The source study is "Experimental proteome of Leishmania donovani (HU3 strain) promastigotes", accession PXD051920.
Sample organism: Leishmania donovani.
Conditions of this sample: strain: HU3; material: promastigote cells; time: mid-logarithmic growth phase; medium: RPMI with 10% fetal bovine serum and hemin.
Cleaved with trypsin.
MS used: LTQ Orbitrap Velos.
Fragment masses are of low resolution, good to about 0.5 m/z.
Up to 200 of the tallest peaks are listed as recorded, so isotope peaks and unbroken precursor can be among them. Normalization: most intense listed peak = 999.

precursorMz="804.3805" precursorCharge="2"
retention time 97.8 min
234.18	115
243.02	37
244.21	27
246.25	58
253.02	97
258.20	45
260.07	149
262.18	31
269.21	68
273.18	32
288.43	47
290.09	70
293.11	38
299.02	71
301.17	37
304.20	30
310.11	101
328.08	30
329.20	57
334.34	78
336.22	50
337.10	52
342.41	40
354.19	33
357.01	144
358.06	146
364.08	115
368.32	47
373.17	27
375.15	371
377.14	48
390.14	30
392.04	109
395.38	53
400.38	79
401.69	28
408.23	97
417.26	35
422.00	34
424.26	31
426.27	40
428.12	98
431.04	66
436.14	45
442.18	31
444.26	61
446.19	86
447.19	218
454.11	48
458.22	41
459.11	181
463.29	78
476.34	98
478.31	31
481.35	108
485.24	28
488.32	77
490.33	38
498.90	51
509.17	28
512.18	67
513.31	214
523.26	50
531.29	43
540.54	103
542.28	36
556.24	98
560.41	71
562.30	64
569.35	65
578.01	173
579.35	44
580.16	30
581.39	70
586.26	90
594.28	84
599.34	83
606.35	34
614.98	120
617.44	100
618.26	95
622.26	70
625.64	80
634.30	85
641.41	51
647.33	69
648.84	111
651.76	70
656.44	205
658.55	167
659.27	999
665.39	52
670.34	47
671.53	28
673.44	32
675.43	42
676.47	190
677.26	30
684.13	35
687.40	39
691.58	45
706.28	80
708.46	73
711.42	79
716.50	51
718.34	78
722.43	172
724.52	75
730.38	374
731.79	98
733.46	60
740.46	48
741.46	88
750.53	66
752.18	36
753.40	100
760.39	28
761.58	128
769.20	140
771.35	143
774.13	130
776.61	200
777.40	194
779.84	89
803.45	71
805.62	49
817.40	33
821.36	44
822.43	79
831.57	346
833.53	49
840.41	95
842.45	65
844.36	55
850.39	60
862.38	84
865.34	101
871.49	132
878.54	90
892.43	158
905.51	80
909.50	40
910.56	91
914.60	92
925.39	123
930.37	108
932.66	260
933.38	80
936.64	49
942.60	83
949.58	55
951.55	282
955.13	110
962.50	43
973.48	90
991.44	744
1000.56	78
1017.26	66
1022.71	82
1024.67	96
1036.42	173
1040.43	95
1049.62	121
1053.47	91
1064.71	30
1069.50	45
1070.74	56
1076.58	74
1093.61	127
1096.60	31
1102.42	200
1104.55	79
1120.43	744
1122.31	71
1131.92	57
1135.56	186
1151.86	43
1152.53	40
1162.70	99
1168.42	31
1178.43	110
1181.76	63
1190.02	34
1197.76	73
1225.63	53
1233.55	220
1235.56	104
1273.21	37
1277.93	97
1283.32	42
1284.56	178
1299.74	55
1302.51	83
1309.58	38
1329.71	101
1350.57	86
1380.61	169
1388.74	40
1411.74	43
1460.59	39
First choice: NIFIEC(cam)TAPDHYK
Assignment confidence: 99%
Formula: C72H106N18O22S; Theoretical neutral mass: 1606.7450 Da; Precursor mass error: +0.9 ppm; Share of listed intensity explained: 26%; Bond coverage: 10 of 12; Stretches of unproven order: N1-I2, Y12-K13
Fragment annotation: y(2)-NH3 at 293.11, y(2) at 310.11, b(3) at 375.15, y(3) at 447.19, b(4) at 488.32, y(4) at 562.30, b(5)-H2O at 599.34, b(5) or y(10)++ at 617.44, y(5) at 659.27, y(6) at 730.38, b(6)-NH3 at 760.39, y(7) at 831.57, b(7) at 878.54, y(8) at 991.44, y(9)-H2O at 1102.42, y(9) at 1120.43, y(10) at 1233.55, y(11) at 1380.61